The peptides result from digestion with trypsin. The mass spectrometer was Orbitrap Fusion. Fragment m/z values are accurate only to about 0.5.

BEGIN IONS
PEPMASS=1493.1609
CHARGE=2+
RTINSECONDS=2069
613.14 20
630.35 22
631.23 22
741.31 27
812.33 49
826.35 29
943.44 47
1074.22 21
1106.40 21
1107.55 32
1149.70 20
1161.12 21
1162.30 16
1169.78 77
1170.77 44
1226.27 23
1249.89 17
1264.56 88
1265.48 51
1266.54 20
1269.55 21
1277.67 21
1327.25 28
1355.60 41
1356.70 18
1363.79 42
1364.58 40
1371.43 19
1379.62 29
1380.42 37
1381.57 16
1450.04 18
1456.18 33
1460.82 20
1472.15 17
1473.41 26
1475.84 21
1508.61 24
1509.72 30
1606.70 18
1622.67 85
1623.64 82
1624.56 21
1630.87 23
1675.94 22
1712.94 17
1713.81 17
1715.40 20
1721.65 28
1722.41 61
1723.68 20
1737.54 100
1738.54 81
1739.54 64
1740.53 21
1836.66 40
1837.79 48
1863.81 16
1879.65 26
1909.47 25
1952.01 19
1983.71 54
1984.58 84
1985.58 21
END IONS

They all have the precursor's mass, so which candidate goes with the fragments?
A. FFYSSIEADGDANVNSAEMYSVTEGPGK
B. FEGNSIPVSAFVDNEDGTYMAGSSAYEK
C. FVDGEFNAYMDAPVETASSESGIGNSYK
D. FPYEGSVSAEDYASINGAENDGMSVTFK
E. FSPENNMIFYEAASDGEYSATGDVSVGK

B, sequence FEGNSIPVSAFVDNEDGTYMAGSSAYEK. b and y ions with a match: 3 for A, 20 for B, 0 for C, 1 for D and 3 for E.

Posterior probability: 0.99
Fragment ions: 741.31 y7, 812.33 y8, 943.44 y9, 1106.40 y10, 1264.56 y12, 1379.62 y13, 1508.61 y14, 1622.67 y15, 1737.54 y16, 1836.66 y17, 1983.71 y18, 1169.78 y22^2, 1226.27 y23^2, 1269.55 y24^2, 1355.60 y26^2, 1149.70 b11, 1363.79 b13, 1606.70 b15, 1721.65 b16, 1879.65 b18, 630.35 b6-H2O, 826.35 b8-H2O, 1460.82 b14-NH3, 1265.48 y12+i, 1623.64 y15+i, 1738.54 y16+i, 1837.79 y17+i